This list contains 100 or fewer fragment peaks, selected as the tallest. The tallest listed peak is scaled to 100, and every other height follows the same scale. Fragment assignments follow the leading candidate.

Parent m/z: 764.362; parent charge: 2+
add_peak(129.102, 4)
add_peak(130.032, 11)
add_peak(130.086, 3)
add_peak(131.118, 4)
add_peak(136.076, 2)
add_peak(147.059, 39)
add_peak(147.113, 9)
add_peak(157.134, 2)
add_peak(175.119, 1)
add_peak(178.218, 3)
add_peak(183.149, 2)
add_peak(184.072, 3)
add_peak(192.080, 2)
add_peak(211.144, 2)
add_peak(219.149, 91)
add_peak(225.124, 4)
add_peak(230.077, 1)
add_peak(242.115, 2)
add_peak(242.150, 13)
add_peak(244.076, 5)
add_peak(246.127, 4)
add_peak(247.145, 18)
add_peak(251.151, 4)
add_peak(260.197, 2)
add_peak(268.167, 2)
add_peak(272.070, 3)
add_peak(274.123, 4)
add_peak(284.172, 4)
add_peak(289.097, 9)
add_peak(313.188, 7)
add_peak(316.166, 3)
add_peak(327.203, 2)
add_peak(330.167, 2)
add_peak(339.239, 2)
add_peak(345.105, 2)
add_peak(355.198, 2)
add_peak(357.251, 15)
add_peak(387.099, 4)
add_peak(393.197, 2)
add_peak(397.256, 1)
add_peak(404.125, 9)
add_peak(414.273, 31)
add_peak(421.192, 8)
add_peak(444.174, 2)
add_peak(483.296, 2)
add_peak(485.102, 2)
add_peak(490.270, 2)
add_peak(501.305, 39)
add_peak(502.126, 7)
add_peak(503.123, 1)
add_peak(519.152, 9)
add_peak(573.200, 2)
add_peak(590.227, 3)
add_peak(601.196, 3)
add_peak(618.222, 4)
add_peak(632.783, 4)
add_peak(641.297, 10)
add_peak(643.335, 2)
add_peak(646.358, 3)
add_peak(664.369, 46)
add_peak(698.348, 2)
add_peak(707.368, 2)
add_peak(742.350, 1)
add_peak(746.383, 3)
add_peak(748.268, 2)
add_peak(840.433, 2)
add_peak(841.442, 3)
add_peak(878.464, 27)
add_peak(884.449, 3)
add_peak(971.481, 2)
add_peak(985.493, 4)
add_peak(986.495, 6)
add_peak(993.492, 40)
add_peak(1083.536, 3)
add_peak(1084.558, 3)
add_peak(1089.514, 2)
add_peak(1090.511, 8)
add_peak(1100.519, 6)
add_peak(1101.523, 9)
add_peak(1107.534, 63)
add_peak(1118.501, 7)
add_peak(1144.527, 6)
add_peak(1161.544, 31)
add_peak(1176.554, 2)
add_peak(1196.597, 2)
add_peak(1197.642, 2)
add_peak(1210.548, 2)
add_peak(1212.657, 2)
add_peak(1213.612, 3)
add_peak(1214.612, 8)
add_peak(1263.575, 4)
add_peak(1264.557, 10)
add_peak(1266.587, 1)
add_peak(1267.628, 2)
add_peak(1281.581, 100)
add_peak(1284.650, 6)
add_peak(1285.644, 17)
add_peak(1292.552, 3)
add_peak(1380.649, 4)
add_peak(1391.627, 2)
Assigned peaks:
| m/z | ion |
|---|---|
| 129.102 | y1-H2O |
| 130.086 | y1-NH3 |
| 136.076 | imm. Y |
| 147.113 | y1 |
| 183.149 | int PL-CO |
| 211.144 | int PL |
| 219.149 | a2 |
| 230.077 | int ND |
| 242.115 | int SGP |
| 246.127 | int VC[+71.0371]-CO |
| 247.145 | b2 |
| 260.197 | y2 |
| 268.167 | int GPL |
| 274.123 | int VC[+71.0371] |
| 289.097 | int C[+71.0371]N |
| 339.239 | y3-H2O |
| 345.105 | int NDD |
| 355.198 | int SGPL |
| 357.251 | y3 |
| 393.197 | a3 |
| 404.125 | int C[+71.0371]ND |
| 414.273 | y4 |
| 421.192 | b3 |
| 444.174 | int NDDV |
| 483.296 | y5-H2O |
| 501.305 | y5 |
| 519.152 | int C[+71.0371]NDD |
| 632.783 | y11-NH3²⁺ |
| 641.297 | y11²⁺ |
| 646.358 | y6-H2O |
| 664.369 | y6 |
| 748.268 | b6-NH3 |
| 878.464 | y8 |
| 993.492 | y9 |
| 1090.511 | y10-NH3 |
| 1107.534 | y10 |
| 1263.575 | y11-H2O |
| 1264.557 | y11-NH3 |
| 1281.581 | y11 |
| 1380.649 | y12 |
Candidates:
  FVC[+71.0371]NDDVYSGPLK	90%
Mods: propionamide on C3; Calculated monoisotopic mass: 1526.7075 Da; Intensity explained: 68%; Cleavages seen: 11 of 12; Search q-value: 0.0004; Taxon: Homo sapiens

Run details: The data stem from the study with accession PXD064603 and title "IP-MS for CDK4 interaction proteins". The sample analysed here came from Homo sapiens. Experimental condition: strain: HEK-293T; material: cells; genotype: Flag-CDK4 overexpression; treatment: anti-Flag immunoprecipitation; time: 48 h after transfection; extract: Flag M2-agarose pull-down, SDS-PAGE. Protein cleavage by trypsin. For these measurements the instrument was Orbitrap Fusion Lumos and fragmentation was done by HCD.